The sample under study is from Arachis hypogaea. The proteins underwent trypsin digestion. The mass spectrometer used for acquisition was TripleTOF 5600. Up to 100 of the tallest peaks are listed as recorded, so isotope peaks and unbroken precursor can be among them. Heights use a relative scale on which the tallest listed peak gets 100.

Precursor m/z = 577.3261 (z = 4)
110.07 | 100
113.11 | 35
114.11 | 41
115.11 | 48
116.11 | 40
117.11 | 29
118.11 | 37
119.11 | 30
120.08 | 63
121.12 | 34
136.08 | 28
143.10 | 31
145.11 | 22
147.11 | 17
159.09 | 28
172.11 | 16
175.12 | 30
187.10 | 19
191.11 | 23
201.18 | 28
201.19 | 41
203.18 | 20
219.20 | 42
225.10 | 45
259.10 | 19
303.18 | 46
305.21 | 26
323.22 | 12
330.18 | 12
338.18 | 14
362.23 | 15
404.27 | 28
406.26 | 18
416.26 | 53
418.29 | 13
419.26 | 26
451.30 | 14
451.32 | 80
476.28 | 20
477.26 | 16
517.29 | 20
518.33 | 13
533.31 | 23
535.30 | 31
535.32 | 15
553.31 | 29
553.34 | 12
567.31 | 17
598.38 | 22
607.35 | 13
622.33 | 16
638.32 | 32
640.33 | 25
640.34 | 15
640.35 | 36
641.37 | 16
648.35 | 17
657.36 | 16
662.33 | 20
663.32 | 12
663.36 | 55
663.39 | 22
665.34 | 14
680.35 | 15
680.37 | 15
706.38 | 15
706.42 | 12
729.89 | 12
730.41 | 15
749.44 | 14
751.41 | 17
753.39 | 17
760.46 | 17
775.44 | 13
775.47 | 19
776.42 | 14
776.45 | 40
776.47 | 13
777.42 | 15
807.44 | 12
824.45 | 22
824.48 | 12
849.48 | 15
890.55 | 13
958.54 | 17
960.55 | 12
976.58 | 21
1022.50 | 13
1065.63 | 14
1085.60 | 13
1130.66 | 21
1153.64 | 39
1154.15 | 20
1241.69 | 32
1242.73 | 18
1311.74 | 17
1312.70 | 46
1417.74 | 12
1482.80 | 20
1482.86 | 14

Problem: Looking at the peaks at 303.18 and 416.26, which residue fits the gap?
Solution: The gap is 113.08, which matches leucine or isoleucine (L/I), residue mass 113.08.

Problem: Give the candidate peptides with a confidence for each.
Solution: {"[iTRAQ8plex]-TEQLLSHQAVAAISHIAGR": "99%"}

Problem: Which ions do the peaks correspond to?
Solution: imm. H (110.07), reporter (113.11), reporter (114.11), reporter (115.11), reporter (116.11), reporter (117.11), reporter (118.11), reporter (119.11), reporter (121.12), y1 (175.12), y3 (303.18), cleaved tag (305.21), int. LSH (338.18), b1 (406.26), y4 (416.26), b2-H2O (517.29), y11²⁺ (533.31), b2 (535.30), y5 (553.31), y6-H2O (622.33), y6 (640.35), b9-NH3²⁺ (648.35), y13-NH3²⁺ (657.36), b3 (663.36), b4 (776.45), b12²⁺ (777.42), y8-NH3 (807.44), y8 (824.48), b6-H2O (958.54), y10-H2O (976.58), y11 (1065.63), b8 (1241.69), b9 (1312.70), y14 (1417.74), b11 (1482.80)